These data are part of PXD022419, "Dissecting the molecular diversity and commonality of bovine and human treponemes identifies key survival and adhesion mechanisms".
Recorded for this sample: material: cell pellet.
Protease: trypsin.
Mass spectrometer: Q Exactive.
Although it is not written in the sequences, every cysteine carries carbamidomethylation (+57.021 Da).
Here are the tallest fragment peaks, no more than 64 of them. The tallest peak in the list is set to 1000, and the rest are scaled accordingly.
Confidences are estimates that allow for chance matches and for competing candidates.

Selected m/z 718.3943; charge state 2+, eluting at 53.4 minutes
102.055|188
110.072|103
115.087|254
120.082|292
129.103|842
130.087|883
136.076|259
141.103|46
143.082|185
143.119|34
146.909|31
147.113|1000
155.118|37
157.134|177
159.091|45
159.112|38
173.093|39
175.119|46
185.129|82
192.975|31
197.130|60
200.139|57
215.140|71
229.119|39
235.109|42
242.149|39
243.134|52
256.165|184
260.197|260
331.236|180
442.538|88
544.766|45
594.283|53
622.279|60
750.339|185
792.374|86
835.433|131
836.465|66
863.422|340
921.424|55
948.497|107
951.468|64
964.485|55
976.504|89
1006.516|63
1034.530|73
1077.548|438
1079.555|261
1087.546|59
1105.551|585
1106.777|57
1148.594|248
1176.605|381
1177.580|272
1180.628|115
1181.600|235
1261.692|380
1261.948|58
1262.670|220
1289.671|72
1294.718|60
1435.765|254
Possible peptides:
- AALTNEQIIEAIK and a sodium ion in place of a proton (+21.982 Da), position not fixed by the fragments: 90%
Observed mass: 1434.774 Da
Marked peaks:
102.055  imm(E)
115.087  a2
129.103  y1-H2O
130.087  y1-NH3
143.082  b2
147.113  y1
157.134  int. AL-CO
185.129  int. AL
197.130  int. LT-H2O
215.140  int. LT
242.149  int. QI
243.134  int. IE
256.165  b3
260.197  y2
331.236  y3
594.283  a6
622.279  b6
750.339  b7
835.433  a8
863.422  b8
948.497  y8-NH3
976.504  b9
1079.555  y9
1087.546  b10-H2O
1105.551  b10
1148.594  a11
1176.605  b11
1180.628  y10
1289.671  b12